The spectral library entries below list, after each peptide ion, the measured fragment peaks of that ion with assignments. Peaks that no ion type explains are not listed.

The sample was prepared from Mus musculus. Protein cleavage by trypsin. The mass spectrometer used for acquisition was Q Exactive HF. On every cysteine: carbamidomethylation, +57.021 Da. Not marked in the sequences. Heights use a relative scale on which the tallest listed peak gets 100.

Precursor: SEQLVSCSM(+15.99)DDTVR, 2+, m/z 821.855
101.071 (34) (imm Q)
158.092 (4) (y1-NH3)
175.119 (23) (y1)
189.087 (12) (a2)
199.071 (4) (b2-H2O)
217.082 (28) (b2)
274.187 (2) (y2)
317.147 (1) (a3)
327.130 (7) (b3-H2O)
341.220 (5) (int. QLV)
345.140 (55) (b3)
358.210 (1) (y3-NH3)
375.235 (18) (y3)
430.232 (5) (a4)
440.216 (3) (b4-H2O)
458.225 (20) (b4)
490.264 (14) (y4)
688.330 (4) (y6-CH4SO)
775.358 (12) (y7-CH4SO)
839.361 (5) (y7)
999.388 (4) (y8)
1022.421 (100) (y9-CH4SO)
1086.419 (28) (y9)
1121.490 (36) (y10-CH4SO)
1185.493 (7) (y10)
1234.573 (10) (y11-CH4SO)
ID confidence: 0.99

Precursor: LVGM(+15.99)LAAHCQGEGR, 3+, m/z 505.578
101.071 (3) (imm Q)
102.056 (17) (imm E)
110.072 (28) (imm H)
158.092 (3) (y1-NH3)
175.120 (17) (y1)
185.165 (67) (a2)
187.071 (3) (int. GE)
205.065 (24) (int. GM(+15.99))
209.105 (4) (int. AH)
213.160 (10) (b2)
232.139 (21) (y2)
298.099 (3) (int. HC)
318.149 (6) (int. GM(+15.99)L)
369.138 (3) (int. AHC)
418.206 (7) (y4)
457.699 (6) (y8++)
529.237 (5) (y5-NH3)
546.266 (7) (y5)
689.273 (5) (y6-NH3)
706.296 (76) (y6)
843.350 (100) (y7)
914.390 (65) (y8)
985.422 (47) (y9)
1098.517 (6) (y10)
1238.565 (24) (y12-CH4SO)
ID confidence: 0.99

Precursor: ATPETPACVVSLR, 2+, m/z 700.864
102.055 (1) (imm E)
145.097 (3) (a2)
173.093 (2) (b2)
175.119 (10) (y1)
252.134 (5) (b3-H2O)
271.173 (1) (y2-NH3)
310.140 (6) (int. TPE-H2O)
328.151 (16) (int. TPE)
329.125 (2) (int. PAC)
375.235 (4) (y3)
428.198 (4) (int. PACV)
474.302 (5) (y4)
492.768 (2) (y9-H2O++)
501.773 (2) (y9++)
527.264 (2) (int. PACVV)
573.371 (6) (y5)
733.403 (15) (y6)
804.444 (10) (y7)
884.468 (2) (y8-NH3)
901.493 (100) (y8)
1002.547 (18) (y9)
1113.562 (3) (y10-H2O)
1131.583 (9) (y10)
1228.630 (6) (y11)
ID confidence: 0.99

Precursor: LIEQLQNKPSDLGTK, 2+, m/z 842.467
101.071 (9) (imm Q)
102.055 (2) (imm E)
129.102 (26) (y1-H2O)
130.087 (14) (y1-NH3)
147.113 (19) (y1)
171.113 (2) (int. LG)
199.181 (67) (a2)
201.123 (5) (int. DL-CO)
227.175 (36) (b2)
229.119 (2) (int. DL)
230.151 (3) (y2-H2O)
240.098 (23) (int. EQ-H2O)
242.150 (15) (int. QL)
243.109 (3) (int. QN)
248.160 (10) (y2)
258.109 (21) (int. EQ)
300.120 (10) (int. PSD)
305.182 (23) (y3)
338.207 (2) (b3-H2O)
353.181 (24) (int. IEQ-H2O)
356.219 (9) (b3)
371.192 (18) (int. IEQ)
400.256 (6) (y4-H2O)
413.205 (7) (int. PSDL)
418.266 (45) (y4)
467.256 (2) (b4-NH3)
470.225 (3) (int. PSDLG)
484.280 (18) (b4)
533.292 (8) (y5)
535.781 (2) (y10-NH3++)
597.361 (4) (b5)
620.322 (4) (y6)
656.352 (8) (y12-NH3++)
699.365 (22) (y7-H2O)
717.378 (100) (y7)
729.395 (3) (y13++)
827.468 (3) (y8-H2O)
845.477 (24) (y8)
941.491 (3) (y9-H2O)
942.493 (11) (y9-NH3)
959.514 (28) (y9)
1069.560 (7) (y10-H2O)
1070.557 (21) (y10-NH3)
1087.577 (8) (y10)
1183.650 (2) (y11-NH3)
1200.665 (19) (y11)
1311.706 (3) (y12-NH3)
1439.751 (7) (y13-H2O)
ID confidence: 0.99